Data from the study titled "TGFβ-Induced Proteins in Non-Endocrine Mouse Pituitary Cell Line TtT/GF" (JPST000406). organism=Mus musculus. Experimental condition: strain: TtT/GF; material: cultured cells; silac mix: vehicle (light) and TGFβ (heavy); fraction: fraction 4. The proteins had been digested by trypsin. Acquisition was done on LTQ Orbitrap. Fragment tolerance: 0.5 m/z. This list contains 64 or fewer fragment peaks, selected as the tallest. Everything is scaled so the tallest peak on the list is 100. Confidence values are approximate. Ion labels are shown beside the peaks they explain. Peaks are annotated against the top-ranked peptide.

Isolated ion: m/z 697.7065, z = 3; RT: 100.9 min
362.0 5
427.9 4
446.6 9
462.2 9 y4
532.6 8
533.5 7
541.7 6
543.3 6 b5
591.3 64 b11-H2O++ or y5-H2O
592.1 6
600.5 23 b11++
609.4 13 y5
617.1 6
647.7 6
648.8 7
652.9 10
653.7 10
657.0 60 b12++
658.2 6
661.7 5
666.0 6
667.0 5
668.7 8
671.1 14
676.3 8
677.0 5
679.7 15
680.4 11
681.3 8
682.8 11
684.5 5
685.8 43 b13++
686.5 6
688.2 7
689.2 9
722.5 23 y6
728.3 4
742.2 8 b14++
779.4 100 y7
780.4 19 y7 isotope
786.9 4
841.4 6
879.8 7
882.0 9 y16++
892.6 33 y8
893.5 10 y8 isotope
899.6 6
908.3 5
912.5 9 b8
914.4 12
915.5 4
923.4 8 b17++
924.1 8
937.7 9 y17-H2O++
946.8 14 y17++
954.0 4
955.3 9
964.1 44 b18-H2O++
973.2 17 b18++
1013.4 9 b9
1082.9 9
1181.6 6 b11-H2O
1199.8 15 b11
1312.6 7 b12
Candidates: {"AQETLQQLTSVLGLM(ox)ESVK": "99%"}
Intensity explained: 66% | Backbone bonds with an ion: 12 of 18 | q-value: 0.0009 | Protein match: Perilipin-3 (Plin3, Q9DBG5) | Position in protein: 269-287 | Precursor neutral mass: 2090.098 Da | Stretches of unproven order: A1-Q2, T4-L5, Q6-L8, S10-V11, E16-S17